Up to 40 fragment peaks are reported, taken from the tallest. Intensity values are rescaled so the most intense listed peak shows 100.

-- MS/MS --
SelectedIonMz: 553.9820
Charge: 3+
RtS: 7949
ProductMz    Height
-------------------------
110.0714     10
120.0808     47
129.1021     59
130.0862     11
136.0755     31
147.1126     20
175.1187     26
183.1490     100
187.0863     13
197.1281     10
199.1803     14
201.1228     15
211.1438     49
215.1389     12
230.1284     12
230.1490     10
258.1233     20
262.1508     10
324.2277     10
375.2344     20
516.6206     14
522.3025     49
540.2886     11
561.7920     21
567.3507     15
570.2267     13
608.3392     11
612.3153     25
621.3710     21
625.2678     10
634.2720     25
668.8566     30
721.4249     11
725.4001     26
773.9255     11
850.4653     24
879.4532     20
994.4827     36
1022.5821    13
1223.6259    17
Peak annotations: imm F 120.0808, y1 175.1187, a2 183.1490, int LT-H2O 197.1281, int LS 201.1228, b2 211.1438, int LT 215.1389, int TK 230.1490, y2 262.1508, b3 324.2277, y3 375.2344, y4 522.3025, y9^2 561.7920, y10^2 612.3153, y5 621.3710, y11^2 668.8566, y12^2 725.4001, y13^2 773.9255, y7 879.4532, y8 994.4827, y10 1223.6259
Rank 1: IPLLTKDEEVFLSR, 99%
PTMs: none
Chemical formula: C76H126N18O23
Intensity explained: 63%
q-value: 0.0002
Neutral mass: 1658.924 Da
Order not fixed by the main ion series: none

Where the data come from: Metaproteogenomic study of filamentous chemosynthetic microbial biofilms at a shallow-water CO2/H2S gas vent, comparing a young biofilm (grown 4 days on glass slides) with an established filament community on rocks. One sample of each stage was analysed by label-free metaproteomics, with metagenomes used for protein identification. Recorded for this sample: organism: microbial mat metagenome (Epsilon- and Gammaproteobacteria); material: filamentous microbial biofilm; setting: shallow-water marine gas vent, about 3 m depth; extract: total protein, Laemmli buffer and urea, in-gel trypsin digest; method: label-free nanoLC-MS/MS, C18, Q Exactive HF, data-dependent acquisition. The enzyme used for digestion was trypsin.